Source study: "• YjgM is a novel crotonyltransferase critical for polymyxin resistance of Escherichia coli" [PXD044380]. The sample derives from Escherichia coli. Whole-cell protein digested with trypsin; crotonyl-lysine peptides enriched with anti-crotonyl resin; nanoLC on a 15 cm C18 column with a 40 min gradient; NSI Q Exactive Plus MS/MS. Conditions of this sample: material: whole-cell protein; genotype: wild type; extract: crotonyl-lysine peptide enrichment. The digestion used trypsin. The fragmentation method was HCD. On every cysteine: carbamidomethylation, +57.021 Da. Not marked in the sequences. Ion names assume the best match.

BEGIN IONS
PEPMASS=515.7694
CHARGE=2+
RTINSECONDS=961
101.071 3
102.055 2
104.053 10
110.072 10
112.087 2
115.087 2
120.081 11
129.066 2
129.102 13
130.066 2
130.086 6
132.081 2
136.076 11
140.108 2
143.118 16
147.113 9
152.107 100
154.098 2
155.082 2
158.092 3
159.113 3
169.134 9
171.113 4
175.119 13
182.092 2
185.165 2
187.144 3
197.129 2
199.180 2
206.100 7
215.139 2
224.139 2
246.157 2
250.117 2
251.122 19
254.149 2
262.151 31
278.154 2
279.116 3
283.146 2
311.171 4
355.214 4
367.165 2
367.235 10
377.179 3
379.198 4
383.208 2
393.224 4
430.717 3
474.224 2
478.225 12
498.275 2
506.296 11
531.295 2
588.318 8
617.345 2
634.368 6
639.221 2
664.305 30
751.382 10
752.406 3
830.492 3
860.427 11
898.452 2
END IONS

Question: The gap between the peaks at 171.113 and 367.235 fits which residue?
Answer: Spacing 196.122 -> lysine (K) with crotonylation, residue mass 196.121.

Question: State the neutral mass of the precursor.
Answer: M = (m/z − 1.00728) × 2 = 1029.524 Da.

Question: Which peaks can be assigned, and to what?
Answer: 175.119 is y1 +R, 262.151 is y2 +S, 377.179 is y3 +D, 478.225 is y4 +T, 664.305 is y5 +W, 860.427 is y6 +K[+68.0262], 430.717 is y6 2+, 171.113 is b2 +GL, 367.235 is b3 +K[+68.0262], 158.092 is y1-NH3, 751.382 is b6-H2O, 143.118 is a2, 112.087 is immonium R-NH3

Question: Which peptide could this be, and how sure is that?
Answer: GLK[+68.0262]WTDSR
Confidence in the match: 99%

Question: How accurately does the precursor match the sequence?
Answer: Computed m/z 515.7694, giving -0.1 ppm error.

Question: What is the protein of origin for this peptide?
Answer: Protein IscX (iscX, P0C0M0), residues 2 to 9.